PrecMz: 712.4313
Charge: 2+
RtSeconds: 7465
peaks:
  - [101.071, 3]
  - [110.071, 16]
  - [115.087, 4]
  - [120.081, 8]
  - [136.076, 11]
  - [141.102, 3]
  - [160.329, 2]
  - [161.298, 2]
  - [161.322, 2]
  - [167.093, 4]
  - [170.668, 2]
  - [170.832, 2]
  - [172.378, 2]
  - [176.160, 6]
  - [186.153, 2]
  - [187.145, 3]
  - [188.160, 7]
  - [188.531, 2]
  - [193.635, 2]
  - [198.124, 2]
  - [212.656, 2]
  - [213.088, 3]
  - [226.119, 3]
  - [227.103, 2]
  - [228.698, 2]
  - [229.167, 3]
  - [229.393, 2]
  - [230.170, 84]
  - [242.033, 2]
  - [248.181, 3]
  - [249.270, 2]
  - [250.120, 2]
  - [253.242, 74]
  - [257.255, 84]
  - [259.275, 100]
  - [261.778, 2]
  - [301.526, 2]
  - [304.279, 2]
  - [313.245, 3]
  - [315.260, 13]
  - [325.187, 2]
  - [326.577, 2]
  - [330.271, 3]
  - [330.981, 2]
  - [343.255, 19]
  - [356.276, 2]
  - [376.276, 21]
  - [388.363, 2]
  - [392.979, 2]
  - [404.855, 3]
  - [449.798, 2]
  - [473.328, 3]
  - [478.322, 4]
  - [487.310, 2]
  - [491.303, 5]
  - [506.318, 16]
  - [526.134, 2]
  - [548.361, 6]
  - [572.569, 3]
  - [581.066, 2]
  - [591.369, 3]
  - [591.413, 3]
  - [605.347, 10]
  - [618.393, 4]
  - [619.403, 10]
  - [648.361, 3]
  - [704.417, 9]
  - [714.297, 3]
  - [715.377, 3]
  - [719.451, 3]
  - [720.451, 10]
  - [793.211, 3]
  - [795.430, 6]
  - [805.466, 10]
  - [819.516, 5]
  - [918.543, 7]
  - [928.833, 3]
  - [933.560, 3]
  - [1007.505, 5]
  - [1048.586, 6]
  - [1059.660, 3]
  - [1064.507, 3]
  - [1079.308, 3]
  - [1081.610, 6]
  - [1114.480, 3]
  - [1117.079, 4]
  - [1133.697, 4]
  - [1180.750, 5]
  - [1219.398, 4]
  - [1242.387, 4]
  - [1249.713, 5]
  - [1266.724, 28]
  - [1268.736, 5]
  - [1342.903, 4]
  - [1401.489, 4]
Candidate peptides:
- (+229.16)-LYLTVNDK(+229.16) [99%]
Monoisotopic mass: 1422.8488 Da; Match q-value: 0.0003; Protein: Tubulin-specific chaperone D (MGAL_10B022415, A0A8B6GFI1); Species: Mytilus galloprovincialis; Measured neutral mass: 1422.848 Da
Peak identities:
y(1): 376.276
y(2): 491.303
y(3): 605.347
y(4): 704.417
y(5): 805.466
y(6): 918.543
y(7): 1081.610
b(1): 343.255
b(2): 506.318
b(3): 619.403
b(4): 720.451
b(5): 819.516
b(6): 933.560
b(7): 1048.586
a(1): 315.260
a(2): 478.322
a(3): 591.413
Imm-Y: 136.076
intact tag: 230.170

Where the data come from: Taxon: Mytilus galloprovincialis. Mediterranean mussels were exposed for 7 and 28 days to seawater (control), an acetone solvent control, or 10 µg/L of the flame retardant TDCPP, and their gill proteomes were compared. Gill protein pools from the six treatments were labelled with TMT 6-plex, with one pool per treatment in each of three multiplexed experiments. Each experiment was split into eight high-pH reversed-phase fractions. Conditions of this sample: run type: fraction series; material: gills; mixed conditions: control, solvent control (acetone) and TDCPP 10 µg/L at 7 and 28 days; extract: high pH reversed-phase peptide fraction; fraction: fraction 6. The proteins had been digested by trypsin. The data come from LTQ Orbitrap Elite.